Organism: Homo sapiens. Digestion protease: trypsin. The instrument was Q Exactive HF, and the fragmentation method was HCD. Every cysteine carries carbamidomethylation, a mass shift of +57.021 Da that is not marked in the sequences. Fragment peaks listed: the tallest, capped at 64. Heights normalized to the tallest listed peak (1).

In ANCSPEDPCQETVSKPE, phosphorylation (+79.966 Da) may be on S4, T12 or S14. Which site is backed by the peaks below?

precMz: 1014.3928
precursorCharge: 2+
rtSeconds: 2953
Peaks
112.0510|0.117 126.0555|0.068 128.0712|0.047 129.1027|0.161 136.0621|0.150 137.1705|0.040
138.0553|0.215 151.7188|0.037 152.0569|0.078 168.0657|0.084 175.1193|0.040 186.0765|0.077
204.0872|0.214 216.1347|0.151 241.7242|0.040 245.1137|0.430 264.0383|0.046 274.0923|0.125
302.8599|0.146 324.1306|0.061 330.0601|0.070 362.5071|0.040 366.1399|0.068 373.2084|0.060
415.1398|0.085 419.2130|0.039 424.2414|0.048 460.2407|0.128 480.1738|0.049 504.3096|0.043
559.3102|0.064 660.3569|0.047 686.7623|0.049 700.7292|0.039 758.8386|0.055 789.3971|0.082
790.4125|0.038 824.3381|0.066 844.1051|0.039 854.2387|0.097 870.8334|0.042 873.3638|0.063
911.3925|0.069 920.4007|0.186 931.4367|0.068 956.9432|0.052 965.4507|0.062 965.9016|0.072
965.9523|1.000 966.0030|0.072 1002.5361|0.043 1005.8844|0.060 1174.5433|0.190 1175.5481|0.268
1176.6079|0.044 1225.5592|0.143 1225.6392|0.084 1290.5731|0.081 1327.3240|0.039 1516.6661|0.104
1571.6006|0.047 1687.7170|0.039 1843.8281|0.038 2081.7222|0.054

y7 at 789.3971, b7 at 854.2387 and y10 at 1174.5433 will fit S4 but will not fit T12. y4 at 460.2407, b7 at 854.2387 and y10 at 1174.5433 will fit S4 but will not fit S14. It is on S4, making the peptide ANCS[+79.9663]PEDPCQETVSKPE.

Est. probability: 0.99
Fragment matches: 245.1137 y2, 373.2084 y3, 460.2407 y4, 559.3102 y5, 660.3569 y6, 789.3971 y7, 1174.5433 y10, 854.2387 b7, 415.1398 b4-H3PO4, 1005.8844 prec-NH3++, 1175.5481 y10 M+1